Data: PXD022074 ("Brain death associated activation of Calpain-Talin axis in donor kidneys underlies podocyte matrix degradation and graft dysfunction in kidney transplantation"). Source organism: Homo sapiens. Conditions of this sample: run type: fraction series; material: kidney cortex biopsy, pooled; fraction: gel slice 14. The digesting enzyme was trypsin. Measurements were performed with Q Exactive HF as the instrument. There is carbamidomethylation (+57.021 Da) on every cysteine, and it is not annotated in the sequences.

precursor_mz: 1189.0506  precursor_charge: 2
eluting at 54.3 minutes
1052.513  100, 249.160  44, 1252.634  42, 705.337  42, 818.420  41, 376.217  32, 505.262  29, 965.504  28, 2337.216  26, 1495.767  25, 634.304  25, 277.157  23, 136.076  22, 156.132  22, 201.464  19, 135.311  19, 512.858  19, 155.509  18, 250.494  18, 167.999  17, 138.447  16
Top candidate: YIGTEGGGM(+15.99)DQSISFLAEEGTAK - 90%
Theoretical neutral mass: 2376.0791 Da
Bond coverage: 9 of 22
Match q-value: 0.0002
From protein: N-acetylgalactosamine kinase (GALK2, Q01415)
Residues: 181-203
Fragment annotation: 1052.513 (y10), 249.160 (a2), 1252.634 (y12), 705.337 (y7), 818.420 (y8), 376.217 (y4), 505.262 (y5), 965.504 (y9), 634.304 (y6), 277.157 (b2), 136.076 (Imm-Y)